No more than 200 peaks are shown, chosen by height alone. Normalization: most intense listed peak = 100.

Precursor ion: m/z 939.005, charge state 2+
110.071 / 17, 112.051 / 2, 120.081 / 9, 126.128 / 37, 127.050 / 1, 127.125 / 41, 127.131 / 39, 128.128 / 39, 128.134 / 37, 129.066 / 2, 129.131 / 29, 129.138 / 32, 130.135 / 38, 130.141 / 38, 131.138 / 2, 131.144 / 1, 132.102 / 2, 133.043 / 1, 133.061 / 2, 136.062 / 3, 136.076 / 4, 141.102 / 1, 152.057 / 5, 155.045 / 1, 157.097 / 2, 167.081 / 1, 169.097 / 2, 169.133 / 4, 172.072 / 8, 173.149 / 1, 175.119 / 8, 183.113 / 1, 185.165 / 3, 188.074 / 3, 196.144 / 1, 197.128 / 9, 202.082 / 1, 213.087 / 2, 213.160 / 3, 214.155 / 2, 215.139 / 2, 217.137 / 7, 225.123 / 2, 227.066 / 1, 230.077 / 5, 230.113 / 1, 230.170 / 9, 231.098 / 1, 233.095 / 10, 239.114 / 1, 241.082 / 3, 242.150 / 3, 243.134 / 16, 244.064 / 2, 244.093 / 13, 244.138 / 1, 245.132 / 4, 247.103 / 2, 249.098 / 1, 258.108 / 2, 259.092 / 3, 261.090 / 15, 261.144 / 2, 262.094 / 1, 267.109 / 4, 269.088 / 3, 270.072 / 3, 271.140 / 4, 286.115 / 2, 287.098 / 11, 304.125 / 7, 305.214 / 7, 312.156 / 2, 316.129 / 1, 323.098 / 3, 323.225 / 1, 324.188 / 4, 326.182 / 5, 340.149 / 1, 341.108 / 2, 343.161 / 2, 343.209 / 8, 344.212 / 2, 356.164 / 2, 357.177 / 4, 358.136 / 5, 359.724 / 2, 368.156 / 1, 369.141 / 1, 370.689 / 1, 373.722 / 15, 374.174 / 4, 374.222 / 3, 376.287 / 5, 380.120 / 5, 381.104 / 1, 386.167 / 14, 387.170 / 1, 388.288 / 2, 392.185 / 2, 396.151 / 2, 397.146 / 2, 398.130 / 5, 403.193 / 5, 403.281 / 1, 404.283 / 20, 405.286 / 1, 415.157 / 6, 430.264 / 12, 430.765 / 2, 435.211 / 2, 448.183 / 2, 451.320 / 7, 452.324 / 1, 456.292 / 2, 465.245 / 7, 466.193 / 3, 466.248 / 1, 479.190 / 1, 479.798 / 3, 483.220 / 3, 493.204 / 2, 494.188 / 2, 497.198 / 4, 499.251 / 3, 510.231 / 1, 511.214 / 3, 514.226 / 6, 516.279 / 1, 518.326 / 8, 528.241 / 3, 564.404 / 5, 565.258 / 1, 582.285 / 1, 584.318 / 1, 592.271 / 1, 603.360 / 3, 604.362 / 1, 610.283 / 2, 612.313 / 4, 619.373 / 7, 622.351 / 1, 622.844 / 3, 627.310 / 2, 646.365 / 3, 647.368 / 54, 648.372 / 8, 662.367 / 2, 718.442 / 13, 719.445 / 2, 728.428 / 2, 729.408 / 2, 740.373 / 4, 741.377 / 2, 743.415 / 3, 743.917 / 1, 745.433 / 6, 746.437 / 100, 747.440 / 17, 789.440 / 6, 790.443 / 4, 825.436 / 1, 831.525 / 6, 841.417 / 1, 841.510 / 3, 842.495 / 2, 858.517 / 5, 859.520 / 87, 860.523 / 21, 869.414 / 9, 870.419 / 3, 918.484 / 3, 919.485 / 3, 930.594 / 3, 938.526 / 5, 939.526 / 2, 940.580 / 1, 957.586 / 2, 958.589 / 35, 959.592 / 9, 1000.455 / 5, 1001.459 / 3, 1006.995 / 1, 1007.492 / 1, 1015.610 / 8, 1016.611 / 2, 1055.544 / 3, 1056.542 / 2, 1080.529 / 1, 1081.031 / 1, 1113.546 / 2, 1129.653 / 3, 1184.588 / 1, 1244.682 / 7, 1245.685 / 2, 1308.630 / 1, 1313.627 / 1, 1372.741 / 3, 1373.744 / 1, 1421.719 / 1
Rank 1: (tmtpro)-VNEVIVGNDQLMEI
P(correct): 99%
Mods: a TMTpro tag on the N-terminus
Calculated mass: 1875.9937 Da
Backbone bonds with an ion: 12 of 13
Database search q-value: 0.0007
Precursor neutral mass: 1875.995 Da
Residues the ladder does not order: E13-I14
Labelled peaks: 126.128 reporter | 127.125 reporter | 127.131 reporter | 128.128 reporter | 128.134 reporter | 129.131 reporter | 129.138 reporter | 130.135 reporter | 130.141 reporter | 131.138 reporter | 131.144 reporter | 157.097 internal VG | 172.072 internal GN | 185.165 internal VI-CO | 202.082 internal ND-CO | 213.160 internal VI | 214.155 internal QL-CO | 217.137 internal LM-CO | 230.077 internal ND | 233.095 internal ME-CO | 242.150 internal QL | 243.134 y2-H2O | 244.093 internal NE | 244.138 y2-H2O 13C | 245.132 internal LM | 261.090 internal ME | 261.144 y2 | 262.094 internal ME 13C | 271.140 internal VGN | 287.098 internal GND | 305.214 whole tag | 343.161 internal NEV | 357.177 internal DQL | 358.136 internal NDQ | 374.174 y3-H2O | 376.287 a1 | 386.167 internal VGND | 387.170 internal VGND 13C | 392.185 y3 | 404.283 b1 | 405.286 b1 13C | 415.157 internal GNDQ | 518.326 b2 | 619.373 a3 | 647.368 b3 | 648.372 b3 13C | 718.442 a4 | 719.445 a4 13C | 728.428 b4-H2O | 729.408 b4-NH3 | 746.437 b4 | 747.440 b4 13C | 831.525 a5 | 841.510 b5-H2O | 842.495 b5-NH3 | 859.520 b5 | 860.523 b5 13C | 930.594 a6 | 958.589 b6 | 959.592 b6 13C | 1015.610 b7 | 1016.611 b7 13C | 1129.653 b8 | 1244.682 b9 | 1245.685 b9 13C | 1372.741 b10 | 1373.744 b10 13C
Likely also present: (tmtpro)-C(cam)FQEMLEEEEEHEWFIPAR/3 at m/z 938.43, with 175.119 y1 | 343.209 y3 | 456.292 y4 | 603.360 y5 | 612.313 b2 | 740.373 b3 | 789.440 y6 | 869.414 b4 | 918.484 y7 | 1000.455 b5 | 1055.544 y8 | 1113.546 b6 | 1184.588 y9 | 1313.627 y10

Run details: Source organism: Homo sapiens. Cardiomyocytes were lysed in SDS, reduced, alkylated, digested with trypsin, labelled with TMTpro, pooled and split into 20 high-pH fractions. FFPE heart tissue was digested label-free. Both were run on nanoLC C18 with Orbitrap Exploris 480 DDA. For digestion, trypsin was used. Acquisition details: instrument Orbitrap Exploris 480, fragmentation HCD.